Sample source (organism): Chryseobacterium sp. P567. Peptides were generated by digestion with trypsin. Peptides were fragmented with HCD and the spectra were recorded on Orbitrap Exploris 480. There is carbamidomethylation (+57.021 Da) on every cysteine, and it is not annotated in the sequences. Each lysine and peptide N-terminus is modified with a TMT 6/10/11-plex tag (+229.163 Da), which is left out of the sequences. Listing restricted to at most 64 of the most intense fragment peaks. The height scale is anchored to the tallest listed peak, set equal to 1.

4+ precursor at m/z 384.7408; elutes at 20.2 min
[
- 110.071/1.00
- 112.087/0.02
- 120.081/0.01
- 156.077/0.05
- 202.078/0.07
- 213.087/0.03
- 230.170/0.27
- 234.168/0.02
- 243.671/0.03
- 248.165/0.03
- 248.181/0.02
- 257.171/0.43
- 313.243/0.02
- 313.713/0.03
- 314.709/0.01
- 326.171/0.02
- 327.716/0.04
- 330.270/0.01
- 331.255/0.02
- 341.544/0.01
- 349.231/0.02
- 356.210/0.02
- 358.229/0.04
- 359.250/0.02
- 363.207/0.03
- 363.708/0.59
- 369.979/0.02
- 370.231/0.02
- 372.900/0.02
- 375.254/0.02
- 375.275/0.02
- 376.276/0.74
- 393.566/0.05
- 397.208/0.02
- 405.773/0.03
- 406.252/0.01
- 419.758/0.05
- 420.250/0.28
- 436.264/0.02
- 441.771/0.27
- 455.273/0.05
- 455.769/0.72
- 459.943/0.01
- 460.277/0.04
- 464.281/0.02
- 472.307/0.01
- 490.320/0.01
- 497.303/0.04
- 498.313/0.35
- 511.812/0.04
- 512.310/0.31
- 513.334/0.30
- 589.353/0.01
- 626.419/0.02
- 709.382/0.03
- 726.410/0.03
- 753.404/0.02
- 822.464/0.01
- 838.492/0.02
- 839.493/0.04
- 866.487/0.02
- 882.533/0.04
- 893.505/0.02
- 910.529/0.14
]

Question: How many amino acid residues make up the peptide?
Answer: It has 9 residues.

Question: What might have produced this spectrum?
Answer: QRPDLAIHK
How sure: near certain

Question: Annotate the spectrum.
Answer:
m/z 110.071: imm H
m/z 376.276: y1
m/z 455.769: b6 2+
m/z 363.708: b4 2+
m/z 257.171: y2 2+
m/z 512.310: b7 2+
m/z 513.334: y2
m/z 420.250: b5 2+
m/z 230.170: cleaved tag
m/z 910.529: b6
m/z 358.229: b1
m/z 839.493: b5
m/z 882.533: a6
m/z 497.303: b2-NH3
m/z 511.812: y7 2+
m/z 709.382: b4-NH3
m/z 213.087: internal PD
m/z 405.773: y5 2+
m/z 313.713: y3 2+
m/z 726.410: b4
m/z 626.419: y3
m/z 397.208: internal PDLA
m/z 349.231: y4 2+
m/z 893.505: b6-NH3
m/z 326.171: internal PDL
m/z 359.250: y1-NH3
m/z 112.087: imm R-NH3
m/z 822.464: b5-NH3
m/z 341.544: y7 3+

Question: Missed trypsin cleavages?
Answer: It has none.

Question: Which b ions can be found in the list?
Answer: b1, b4, b5, b6 and b7.

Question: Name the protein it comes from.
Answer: NAD-dependent epimerase/dehydratase family protein (EG352_14360, A0AAD1DVW8, Chryseobacterium indologenes), residues 209 to 217 (other genes whose proteins hold it: 5).

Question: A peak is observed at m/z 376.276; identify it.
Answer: The ion at m/z 376.276 is y1, corresponding to the last residue (K), charge 1+.